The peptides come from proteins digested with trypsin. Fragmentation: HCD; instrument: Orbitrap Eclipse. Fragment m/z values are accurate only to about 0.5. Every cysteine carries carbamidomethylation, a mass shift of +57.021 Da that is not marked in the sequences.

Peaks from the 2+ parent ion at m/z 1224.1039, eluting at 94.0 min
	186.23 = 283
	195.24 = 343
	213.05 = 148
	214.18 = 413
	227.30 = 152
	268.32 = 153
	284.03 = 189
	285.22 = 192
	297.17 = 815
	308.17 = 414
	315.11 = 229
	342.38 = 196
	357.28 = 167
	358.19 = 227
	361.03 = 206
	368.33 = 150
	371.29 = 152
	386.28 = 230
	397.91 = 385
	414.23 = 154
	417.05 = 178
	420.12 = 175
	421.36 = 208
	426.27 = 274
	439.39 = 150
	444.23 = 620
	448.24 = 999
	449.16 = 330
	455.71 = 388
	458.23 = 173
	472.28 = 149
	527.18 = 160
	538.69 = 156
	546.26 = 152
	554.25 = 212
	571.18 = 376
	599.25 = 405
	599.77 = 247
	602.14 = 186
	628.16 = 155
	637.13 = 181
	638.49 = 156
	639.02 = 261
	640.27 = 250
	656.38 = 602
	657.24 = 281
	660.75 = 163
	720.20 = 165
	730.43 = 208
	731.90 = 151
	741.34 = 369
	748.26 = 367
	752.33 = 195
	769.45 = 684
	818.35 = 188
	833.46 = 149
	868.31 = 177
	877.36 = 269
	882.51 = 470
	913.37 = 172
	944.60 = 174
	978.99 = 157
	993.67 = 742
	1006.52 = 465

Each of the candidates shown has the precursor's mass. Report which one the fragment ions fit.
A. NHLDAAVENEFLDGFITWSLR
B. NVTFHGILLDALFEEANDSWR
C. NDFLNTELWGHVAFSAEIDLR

B (NVTFHGILLDALFEEANDSWR).

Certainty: near certain, 99%
What each peak is:
a2: 186.23
b2: 214.18
b3-H2O: 297.17
b3: 315.11
b4-H2O: 444.23
y3: 448.24
y3 13C: 449.16
y4-NH3: 546.26
b5: 599.25
b6: 656.38
b6 13C: 657.24
y6: 748.26
b7-NH3: 752.33
b7: 769.45
y7: 877.36
b8: 882.51
y17^2: 993.67
y8: 1006.52